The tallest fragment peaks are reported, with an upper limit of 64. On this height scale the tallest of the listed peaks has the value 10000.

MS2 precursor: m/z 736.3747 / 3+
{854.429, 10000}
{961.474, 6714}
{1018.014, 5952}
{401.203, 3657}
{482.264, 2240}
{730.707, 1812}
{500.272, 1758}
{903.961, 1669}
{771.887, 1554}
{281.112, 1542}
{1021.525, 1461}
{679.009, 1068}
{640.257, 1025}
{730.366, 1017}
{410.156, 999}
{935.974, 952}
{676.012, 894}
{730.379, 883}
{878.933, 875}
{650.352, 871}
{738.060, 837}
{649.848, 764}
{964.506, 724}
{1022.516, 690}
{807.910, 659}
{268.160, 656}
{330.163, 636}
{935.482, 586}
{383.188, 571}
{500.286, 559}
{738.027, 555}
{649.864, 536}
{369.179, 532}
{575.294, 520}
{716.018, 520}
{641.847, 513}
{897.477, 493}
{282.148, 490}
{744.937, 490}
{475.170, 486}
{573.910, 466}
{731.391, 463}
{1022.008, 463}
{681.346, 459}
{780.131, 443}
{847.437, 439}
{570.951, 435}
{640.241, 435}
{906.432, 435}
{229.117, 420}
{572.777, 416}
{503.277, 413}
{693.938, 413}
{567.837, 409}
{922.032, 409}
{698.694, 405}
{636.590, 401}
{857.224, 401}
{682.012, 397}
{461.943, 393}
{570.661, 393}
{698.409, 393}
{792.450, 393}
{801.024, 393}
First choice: ATIDVPAVDKTKQTVTEEDF, very likely
Modifications: none
Calculated monoisotopic mass: 2206.1005 Da
Precursor mass error: +0.8 ppm
Backbone bonds with an ion: 8 of 19
Taxon: Mus musculus
Neutral mass: 2206.102 Da
Order not fixed by the main ion series: A1-T2, P6-V15, T16-E17
Assignments:
- 854.429: y15 2+
- 961.474: y17 2+
- 1018.014: y18 2+
- 401.203: b4
- 482.264: b5-H2O
- 730.707: precursor-NH3 3+
- 500.272: b5
- 903.961: y16 2+
- 281.112: y2
- 1021.525: b19 2+
- 679.009: y18 3+
- 730.366: precursor-H2O 3+
- 410.156: y3
- 650.352: b7-H2O
- 330.163: int(TID)
- 383.188: b4-H2O
- 475.170: int(TEED)
- 640.241: y5
- 229.117: int(ID)

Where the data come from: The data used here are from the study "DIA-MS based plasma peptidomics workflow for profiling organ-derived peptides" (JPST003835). Organism: Mus musculus. Sample details: material: pancreas; extract: endogenous peptide extract. Which protease was used? None; the peptides were measured undigested. The experiment used timsTOF HT as its mass spectrometer.